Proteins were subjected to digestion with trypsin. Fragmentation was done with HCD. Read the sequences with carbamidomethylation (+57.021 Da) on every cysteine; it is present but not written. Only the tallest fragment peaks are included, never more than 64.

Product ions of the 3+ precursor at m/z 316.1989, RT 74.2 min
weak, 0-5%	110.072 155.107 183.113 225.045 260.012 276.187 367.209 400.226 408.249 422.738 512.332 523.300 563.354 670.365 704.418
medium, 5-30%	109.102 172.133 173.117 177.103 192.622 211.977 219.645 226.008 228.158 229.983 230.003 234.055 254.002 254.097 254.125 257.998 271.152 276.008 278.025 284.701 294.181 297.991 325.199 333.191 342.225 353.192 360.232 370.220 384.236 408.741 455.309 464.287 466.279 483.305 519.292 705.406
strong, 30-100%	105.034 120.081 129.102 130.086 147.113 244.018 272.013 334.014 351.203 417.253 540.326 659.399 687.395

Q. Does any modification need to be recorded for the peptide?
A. Nope.

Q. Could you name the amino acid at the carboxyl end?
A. Lysine, i.e. K.

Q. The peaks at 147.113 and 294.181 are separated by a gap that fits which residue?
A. The gap amounts to 147.068; the matching residue is phenylalanine (F) at residue mass 147.068.

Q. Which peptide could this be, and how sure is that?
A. LNRVLGFK
Certainty: very high, 99%

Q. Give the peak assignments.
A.
immonium F	120.081
y1-H2O	129.102
y1-NH3	130.086
y1	147.113
b3^2	192.622
y2	294.181
y3-H2O	333.191
y3	351.203
y6^2	360.232
b3-NH3	367.209
internal-NRV	370.220
b3	384.236
y7-NH3^2	408.741
y7^2	417.253
a4	455.309
y4	464.287
b4-NH3	466.279
b4	483.305
y5	563.354